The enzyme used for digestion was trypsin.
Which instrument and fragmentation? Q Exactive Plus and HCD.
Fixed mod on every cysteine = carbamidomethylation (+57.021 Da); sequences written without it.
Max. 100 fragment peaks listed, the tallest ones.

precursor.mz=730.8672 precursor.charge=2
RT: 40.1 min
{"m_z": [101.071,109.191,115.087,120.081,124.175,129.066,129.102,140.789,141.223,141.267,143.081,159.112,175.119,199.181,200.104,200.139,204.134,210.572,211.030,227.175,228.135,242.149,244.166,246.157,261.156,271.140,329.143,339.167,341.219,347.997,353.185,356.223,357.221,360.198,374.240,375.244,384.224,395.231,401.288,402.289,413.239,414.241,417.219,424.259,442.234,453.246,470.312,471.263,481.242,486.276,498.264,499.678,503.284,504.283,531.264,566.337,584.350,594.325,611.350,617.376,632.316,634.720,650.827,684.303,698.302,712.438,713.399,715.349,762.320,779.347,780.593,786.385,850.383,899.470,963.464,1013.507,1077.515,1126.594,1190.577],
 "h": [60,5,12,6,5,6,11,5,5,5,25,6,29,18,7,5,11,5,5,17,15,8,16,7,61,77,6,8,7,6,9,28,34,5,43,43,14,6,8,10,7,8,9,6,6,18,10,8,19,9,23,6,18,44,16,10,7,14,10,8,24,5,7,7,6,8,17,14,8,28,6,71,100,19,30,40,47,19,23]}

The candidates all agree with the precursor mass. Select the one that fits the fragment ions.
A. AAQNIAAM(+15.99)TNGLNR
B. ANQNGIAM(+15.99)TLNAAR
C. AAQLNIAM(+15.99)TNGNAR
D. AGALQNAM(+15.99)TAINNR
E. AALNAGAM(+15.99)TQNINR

Answer: C (AAQLNIAM(+15.99)TNGNAR). Matched b and y ions by option: 6 for A, 2 for B, 16 for C, 3 for D and 4 for E.

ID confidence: 99%
Interpreted peaks: 101.071 [immonium Q], 115.087 [a2], 143.081 [b2], 175.119 [y1], 246.157 [y2], 271.140 [b3], 341.219 [internal-LNI], 360.198 [y3], 384.224 [b4], 417.219 [y4], 481.242 [b5-NH3], 498.264 [b5], 531.264 [y5], 594.325 [b6-NH3], 611.350 [b6], 632.316 [y6], 650.827 [y12-H2O²⁺], 715.349 [y7-CH4SO], 762.320 [y7-NH3], 779.347 [y7], 786.385 [y8-CH4SO], 850.383 [y8], 899.470 [y9-CH4SO], 963.464 [y9], 1013.507 [y10-CH4SO], 1077.515 [y10], 1126.594 [y11-CH4SO], 1190.577 [y11]